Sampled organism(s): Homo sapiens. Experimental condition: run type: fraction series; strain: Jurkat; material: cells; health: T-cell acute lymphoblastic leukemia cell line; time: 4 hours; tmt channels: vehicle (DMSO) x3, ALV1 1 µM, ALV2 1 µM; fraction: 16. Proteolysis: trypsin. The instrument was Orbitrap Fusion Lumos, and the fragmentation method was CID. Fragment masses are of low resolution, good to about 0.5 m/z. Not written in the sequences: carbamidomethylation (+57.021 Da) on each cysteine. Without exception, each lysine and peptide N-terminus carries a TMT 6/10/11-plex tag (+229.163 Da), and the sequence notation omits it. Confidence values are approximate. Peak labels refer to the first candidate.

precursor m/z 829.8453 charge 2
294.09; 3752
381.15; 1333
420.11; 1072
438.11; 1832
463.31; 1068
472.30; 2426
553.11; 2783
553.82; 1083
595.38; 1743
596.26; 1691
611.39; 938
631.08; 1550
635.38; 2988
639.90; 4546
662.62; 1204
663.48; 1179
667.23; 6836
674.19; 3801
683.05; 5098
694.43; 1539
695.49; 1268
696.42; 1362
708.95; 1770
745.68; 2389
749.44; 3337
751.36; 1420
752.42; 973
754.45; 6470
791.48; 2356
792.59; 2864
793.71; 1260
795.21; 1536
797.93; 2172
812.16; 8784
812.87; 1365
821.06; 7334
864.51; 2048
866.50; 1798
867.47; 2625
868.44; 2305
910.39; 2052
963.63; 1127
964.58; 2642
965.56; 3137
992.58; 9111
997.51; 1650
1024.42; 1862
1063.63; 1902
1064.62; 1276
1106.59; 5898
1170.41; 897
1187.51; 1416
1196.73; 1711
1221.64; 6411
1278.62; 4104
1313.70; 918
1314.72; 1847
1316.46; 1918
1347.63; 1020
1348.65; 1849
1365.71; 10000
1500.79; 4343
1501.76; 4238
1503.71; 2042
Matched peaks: 294.09 (y2); 381.15 (y3); 438.11 (y4); 553.11 (y5); 667.23 (y6); 795.21 (y7); 910.39 (y8); 1024.42 (y9); 1187.51 (y10); 1316.46 (y11); 472.30 (b2); 635.38 (b3); 749.44 (b4); 864.51 (b5); 992.58 (b6); 1106.59 (b7); 1221.64 (b8); 1278.62 (b9); 1365.71 (b10); 420.11 (y4-H2O); 1170.41 (y10-NH3); 1347.63 (b10-H2O); 1348.65 (b10-NH3); 964.58 (a6); 821.06 (precursor-H2O^2)
Likeliest peptide: IEYNDQNDGSCD 99%
PTMs: only the fixed ones; Monoisotopic mass: 1657.6729 Da; Precursor mass error: +1.9 ppm; Share of listed intensity explained: 49%; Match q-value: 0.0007; Protein: Filamin-B (FLNB, O75369); Protein positions: 594-605; Precursor neutral mass: 1657.676 Da